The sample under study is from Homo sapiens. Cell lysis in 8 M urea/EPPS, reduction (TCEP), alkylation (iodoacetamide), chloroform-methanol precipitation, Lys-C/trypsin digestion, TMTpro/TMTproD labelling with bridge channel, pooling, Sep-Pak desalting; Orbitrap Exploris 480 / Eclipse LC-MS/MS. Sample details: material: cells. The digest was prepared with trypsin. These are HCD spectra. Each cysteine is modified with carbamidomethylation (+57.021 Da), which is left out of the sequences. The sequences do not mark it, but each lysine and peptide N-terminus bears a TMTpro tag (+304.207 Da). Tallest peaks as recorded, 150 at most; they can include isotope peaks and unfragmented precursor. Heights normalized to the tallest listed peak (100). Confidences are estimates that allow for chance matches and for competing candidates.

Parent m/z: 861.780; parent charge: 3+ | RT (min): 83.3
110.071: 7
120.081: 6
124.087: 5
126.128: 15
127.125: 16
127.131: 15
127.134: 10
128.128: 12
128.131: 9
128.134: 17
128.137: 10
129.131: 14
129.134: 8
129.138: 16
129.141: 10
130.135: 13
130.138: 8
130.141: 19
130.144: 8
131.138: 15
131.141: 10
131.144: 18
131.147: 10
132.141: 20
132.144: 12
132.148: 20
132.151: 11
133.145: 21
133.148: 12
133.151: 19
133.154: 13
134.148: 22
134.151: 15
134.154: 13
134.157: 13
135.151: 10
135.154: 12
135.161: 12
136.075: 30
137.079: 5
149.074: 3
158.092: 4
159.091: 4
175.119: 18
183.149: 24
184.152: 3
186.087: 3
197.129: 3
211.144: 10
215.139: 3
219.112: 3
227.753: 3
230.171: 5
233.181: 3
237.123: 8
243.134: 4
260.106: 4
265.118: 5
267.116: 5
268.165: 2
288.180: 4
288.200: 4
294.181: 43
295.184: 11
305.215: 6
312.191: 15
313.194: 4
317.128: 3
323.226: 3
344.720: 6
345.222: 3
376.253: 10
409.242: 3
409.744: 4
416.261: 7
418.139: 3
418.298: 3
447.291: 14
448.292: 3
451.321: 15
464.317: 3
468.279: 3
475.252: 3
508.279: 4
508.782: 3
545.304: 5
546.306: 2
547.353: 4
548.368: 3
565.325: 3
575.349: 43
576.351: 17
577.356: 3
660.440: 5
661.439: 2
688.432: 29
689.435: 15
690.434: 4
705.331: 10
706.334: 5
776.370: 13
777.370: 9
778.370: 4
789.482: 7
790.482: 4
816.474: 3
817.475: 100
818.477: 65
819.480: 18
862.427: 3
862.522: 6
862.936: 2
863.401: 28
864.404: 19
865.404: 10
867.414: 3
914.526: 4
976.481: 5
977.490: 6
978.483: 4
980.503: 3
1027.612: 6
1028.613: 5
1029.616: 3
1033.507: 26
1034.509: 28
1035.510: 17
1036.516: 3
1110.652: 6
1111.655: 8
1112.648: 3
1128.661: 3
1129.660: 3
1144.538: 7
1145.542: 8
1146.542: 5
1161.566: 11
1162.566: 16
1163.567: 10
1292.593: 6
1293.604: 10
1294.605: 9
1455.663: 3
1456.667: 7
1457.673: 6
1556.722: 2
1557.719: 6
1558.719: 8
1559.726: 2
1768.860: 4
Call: AAQLEPITYMQGLSACEQIR
Conf.: 99%
PTMs: only the fixed ones; Formula: C105[13C]7H184N28[15N]2O35S2; Share of listed intensity explained: 88%; Backbone bonds with an ion: 19 of 19; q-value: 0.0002; Organism: Homo sapiens; Residues whose order the peaks leave open: none
Fragment assignments: 126.128 is reporter | 127.125 is reporter | 127.131 is reporter | 127.134 is reporter | 128.128 is reporter | 128.131 is reporter | 128.134 is reporter | 128.137 is reporter | 129.131 is reporter | 129.134 is reporter | 129.138 is reporter | 129.141 is reporter | 130.135 is reporter | 130.138 is reporter | 130.141 is reporter | 130.144 is reporter | 131.138 is reporter | 131.141 is reporter | 131.144 is reporter | 131.147 is reporter | 132.141 is reporter | 132.144 is reporter | 132.148 is reporter | 132.151 is reporter | 133.145 is reporter | 133.148 is reporter | 133.151 is reporter | 133.154 is reporter | 134.148 is reporter | 134.151 is reporter | 134.154 is reporter | 134.157 is reporter | 135.151 is reporter | 135.154 is reporter | 135.161 is reporter | 136.075 is immonium Y | 137.079 is immonium Y M+1 | 158.092 is y1-NH3 | 175.119 is y1 | 183.149 is int. PI-CO | 184.152 is int. PI-CO M+1 | 186.087 is int. QG | 197.129 is int. IT-H2O | 211.144 is int. PI | 215.139 is int. IT | 237.123 is int. TY-CO | 243.134 is int. LE | 260.106 is int. MQ | 265.118 is int. TY | 288.200 is y2 | 294.181 is int. PIT-H2O | 295.184 is int. PIT-H2O M+1 | 305.215 is tag ion | 312.191 is int. PIT | 313.194 is int. PIT M+1 | 317.128 is int. MQG | 376.253 is b1 | 416.261 is y3 | 418.139 is int. CEQ | 447.291 is b2 | 448.292 is b2 M+1 | 475.252 is int. PITY | 545.304 is y4 | 546.306 is y4 M+1 | 547.353 is a3 | 575.349 is b3 | 576.351 is b3 M+1 | 577.356 is b3 M+2 | 660.440 is a4 | 661.439 is a4 M+1 | 688.432 is b4 | 689.435 is b4 M+1 | 690.434 is b4 M+2 | 705.331 is y5 | 706.334 is y5 M+1 | 776.370 is y6 | 777.370 is y6 M+1 | 778.370 is y6 M+2 | 789.482 is a5 | 790.482 is a5 M+1 | 817.475 is b5 | 818.477 is b5 M+1 | 819.480 is b5 M+2 | 863.401 is y7 | 864.404 is y7 M+1 | 865.404 is y7 M+2 | 914.526 is b6 | 976.481 is y8 | 977.490 is y8 M+1 | 1027.612 is b7 | 1028.613 is b7 M+1 | 1029.616 is b7 M+2 | 1033.507 is y9 | 1034.509 is y9 M+1 | 1035.510 is y9 M+2 | 1036.516 is y9 M+3 | 1110.652 is b8-H2O | 1111.655 is b8-H2O M+1 | 1128.661 is b8 | 1129.660 is b8 M+1 | 1144.538 is y10-NH3 | 1145.542 is y10-NH3 M+1 | 1146.542 is y10-NH3 M+2 | 1161.566 is y10 | 1162.566 is y10 M+1 | 1163.567 is y10 M+2 | 1292.593 is y11 | 1455.663 is y12 | 1556.722 is y13